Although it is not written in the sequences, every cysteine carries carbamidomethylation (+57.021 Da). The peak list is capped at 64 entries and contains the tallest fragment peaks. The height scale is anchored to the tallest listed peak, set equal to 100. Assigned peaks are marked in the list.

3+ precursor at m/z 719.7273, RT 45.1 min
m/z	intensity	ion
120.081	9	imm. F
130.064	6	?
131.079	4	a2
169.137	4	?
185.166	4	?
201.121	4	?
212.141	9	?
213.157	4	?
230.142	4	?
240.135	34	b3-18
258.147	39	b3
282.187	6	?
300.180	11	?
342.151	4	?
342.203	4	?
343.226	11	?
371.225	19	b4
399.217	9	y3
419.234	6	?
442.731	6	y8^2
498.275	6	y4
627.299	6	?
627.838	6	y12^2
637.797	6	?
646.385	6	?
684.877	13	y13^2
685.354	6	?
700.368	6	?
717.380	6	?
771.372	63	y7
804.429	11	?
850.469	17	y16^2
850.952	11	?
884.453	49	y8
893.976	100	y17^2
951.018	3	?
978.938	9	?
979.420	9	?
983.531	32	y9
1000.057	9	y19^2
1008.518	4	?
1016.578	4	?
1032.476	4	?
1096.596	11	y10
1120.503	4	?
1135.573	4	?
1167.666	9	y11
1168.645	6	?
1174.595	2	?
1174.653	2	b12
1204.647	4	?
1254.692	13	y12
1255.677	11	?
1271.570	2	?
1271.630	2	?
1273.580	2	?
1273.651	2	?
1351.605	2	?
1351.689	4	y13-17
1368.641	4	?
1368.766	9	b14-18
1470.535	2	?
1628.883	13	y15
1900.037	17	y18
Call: ASVLSAFLNSALVLGSEVHSR (confidence 99%)
PTMs: none; Elemental formula: C95H157N27O30; Precursor mass error: +0.5 ppm; Explained intensity: 69%; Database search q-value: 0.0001; Protein match: Probable 26S proteasome non-ATPase regulatory subunit 3 (CEY00_Acc16329, A0A2R6QQB4); Location: 63-83; Order taken from the database: A1-S2, F7-L8, G15-E17, H19-R21

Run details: Sample source (organism): Actinidia chinensis. Experimental condition: material: extracellular vesicles from pollen; treatment: germinated pollen; medium: germination medium (10% sucrose, boric acid, calcium nitrate). Enzymatic digestion was performed using trypsin. The instrument in this experiment was TripleTOF 6600.